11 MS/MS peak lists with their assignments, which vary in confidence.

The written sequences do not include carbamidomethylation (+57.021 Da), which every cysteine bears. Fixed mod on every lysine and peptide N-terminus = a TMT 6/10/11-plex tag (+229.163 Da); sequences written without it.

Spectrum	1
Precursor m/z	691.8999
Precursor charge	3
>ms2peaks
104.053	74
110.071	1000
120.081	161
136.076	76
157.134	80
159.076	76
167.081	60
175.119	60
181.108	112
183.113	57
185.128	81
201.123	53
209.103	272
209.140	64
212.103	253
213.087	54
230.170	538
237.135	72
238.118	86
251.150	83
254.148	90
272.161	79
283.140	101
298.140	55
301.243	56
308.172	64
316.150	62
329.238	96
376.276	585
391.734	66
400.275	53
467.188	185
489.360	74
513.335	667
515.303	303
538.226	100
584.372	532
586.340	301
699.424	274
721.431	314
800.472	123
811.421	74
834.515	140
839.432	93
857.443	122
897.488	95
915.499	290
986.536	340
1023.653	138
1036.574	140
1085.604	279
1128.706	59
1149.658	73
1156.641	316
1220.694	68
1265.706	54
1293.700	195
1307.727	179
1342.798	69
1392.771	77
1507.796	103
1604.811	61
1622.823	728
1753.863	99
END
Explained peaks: none
Rank 1: unidentified

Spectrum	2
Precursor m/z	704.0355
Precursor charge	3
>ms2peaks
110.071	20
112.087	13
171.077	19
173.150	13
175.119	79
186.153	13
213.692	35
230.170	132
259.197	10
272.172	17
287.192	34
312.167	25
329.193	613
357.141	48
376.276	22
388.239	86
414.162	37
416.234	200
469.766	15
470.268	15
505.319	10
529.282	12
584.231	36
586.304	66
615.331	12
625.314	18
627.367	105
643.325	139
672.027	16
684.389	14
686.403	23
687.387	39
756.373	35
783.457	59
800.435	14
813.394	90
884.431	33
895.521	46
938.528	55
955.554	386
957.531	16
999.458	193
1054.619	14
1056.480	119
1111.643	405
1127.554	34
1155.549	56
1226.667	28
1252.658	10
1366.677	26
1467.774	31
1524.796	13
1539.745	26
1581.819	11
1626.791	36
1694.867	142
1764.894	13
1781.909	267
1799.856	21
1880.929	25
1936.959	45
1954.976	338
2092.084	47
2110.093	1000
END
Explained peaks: none
Rank 1: unidentified

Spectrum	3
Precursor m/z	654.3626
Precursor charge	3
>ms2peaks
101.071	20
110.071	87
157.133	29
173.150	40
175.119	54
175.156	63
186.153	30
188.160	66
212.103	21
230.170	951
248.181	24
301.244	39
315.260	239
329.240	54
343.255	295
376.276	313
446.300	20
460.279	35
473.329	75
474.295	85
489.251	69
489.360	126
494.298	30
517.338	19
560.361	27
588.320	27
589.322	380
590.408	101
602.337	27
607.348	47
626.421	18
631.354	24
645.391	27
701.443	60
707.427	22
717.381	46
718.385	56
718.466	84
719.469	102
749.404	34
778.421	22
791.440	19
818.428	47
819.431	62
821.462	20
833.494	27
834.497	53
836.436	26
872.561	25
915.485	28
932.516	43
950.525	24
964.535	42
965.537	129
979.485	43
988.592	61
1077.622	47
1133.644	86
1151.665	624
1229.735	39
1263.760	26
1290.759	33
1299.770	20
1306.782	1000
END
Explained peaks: none
Rank 1: none found

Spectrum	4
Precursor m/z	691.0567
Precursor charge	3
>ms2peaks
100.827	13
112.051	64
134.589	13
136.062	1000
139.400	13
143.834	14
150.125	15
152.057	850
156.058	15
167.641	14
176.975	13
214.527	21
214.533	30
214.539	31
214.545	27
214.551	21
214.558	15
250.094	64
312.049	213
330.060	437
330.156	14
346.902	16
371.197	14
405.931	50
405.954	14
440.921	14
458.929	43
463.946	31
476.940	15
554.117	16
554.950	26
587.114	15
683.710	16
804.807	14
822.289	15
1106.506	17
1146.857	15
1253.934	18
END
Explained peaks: none
Rank 1: unassigned

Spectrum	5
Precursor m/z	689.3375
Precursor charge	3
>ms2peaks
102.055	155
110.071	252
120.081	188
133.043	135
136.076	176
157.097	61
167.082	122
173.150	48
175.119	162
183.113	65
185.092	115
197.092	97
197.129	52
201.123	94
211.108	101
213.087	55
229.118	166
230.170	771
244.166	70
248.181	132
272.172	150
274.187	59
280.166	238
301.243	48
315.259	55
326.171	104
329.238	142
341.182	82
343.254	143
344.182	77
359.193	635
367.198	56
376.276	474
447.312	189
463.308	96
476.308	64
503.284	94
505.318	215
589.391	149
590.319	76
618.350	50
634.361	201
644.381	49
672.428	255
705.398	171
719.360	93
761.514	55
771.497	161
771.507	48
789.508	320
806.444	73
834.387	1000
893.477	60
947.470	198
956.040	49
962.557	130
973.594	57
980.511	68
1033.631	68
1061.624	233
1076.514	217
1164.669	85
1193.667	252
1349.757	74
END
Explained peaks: none
Rank 1: no reliable match

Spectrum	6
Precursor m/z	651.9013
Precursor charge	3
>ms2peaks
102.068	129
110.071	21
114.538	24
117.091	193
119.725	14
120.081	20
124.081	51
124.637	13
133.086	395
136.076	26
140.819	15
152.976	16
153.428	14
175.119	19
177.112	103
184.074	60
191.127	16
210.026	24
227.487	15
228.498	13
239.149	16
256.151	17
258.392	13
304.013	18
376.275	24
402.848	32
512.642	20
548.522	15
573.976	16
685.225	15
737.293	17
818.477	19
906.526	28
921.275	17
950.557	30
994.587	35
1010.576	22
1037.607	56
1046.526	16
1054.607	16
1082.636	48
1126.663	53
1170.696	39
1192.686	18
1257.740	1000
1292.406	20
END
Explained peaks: none
Rank 1: no peptide assigned

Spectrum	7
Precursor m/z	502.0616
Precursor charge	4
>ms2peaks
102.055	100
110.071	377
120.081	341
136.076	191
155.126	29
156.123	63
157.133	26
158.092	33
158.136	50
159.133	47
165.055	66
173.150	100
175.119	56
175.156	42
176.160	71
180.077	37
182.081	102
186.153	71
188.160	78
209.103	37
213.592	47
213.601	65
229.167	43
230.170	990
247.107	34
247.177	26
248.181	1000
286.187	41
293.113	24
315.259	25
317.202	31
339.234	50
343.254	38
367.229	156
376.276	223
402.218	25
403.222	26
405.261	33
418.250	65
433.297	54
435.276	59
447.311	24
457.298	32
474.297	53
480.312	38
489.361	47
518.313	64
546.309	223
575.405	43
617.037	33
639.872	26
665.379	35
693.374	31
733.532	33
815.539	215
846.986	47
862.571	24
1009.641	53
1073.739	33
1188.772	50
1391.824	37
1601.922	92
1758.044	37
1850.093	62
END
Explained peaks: none
Rank 1: unidentified

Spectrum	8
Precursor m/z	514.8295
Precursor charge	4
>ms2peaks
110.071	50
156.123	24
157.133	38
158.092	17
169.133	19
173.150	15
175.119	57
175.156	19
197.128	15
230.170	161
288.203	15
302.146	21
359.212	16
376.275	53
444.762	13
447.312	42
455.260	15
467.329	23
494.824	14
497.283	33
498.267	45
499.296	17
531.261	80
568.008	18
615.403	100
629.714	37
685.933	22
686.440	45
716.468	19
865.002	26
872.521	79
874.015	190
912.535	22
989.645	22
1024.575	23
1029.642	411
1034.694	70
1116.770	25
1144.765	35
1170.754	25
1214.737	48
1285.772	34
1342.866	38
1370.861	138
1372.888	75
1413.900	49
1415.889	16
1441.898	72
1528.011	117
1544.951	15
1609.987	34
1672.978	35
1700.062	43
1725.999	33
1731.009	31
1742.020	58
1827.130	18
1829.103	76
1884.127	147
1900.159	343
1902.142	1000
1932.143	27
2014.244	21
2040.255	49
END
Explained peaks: none
Rank 1: unknown

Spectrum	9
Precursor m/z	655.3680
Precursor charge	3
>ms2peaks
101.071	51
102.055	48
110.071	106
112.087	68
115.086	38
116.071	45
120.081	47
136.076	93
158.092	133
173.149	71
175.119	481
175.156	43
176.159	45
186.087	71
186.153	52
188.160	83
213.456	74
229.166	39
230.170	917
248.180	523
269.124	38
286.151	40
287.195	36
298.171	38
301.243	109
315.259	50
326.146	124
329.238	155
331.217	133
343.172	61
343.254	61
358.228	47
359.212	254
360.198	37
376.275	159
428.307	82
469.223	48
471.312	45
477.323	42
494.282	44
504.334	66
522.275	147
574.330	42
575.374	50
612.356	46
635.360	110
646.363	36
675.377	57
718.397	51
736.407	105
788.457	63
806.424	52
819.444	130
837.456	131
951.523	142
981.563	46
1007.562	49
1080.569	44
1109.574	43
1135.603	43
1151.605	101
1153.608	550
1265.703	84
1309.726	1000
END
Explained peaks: none
Rank 1: no confident match

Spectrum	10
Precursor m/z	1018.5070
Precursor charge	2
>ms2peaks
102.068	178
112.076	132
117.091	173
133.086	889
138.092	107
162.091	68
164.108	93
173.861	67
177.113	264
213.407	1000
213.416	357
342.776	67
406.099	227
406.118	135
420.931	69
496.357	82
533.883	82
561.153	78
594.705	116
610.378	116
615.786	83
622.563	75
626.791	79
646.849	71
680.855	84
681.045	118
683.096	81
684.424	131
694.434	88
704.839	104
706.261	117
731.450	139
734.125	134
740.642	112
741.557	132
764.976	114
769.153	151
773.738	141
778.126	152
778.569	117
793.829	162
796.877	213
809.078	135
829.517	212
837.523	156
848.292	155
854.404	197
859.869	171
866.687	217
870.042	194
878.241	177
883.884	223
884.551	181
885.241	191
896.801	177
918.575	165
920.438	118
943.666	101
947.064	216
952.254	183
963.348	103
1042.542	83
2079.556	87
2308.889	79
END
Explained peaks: none
Rank 1: no reliable match

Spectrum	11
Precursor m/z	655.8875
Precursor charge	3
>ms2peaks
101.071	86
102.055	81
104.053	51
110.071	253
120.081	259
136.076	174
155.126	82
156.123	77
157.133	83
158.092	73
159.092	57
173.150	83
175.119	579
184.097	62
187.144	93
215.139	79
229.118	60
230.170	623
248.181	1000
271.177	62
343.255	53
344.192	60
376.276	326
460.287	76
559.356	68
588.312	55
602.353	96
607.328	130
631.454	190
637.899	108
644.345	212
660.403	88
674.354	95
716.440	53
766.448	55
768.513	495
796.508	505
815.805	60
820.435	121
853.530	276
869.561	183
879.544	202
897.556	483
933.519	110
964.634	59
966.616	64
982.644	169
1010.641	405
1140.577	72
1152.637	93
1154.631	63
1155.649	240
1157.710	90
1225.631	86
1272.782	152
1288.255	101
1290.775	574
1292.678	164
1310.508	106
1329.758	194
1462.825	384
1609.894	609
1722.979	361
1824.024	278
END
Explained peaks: none
Rank 1: not identified

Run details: The biological source of the sample is Homo sapiens. Enzyme: trypsin. Data acquired on Q Exactive HF-X. These are deconvoluted peaks, so an ion of higher charge, the precursor included, can appear at its 1+ m/z.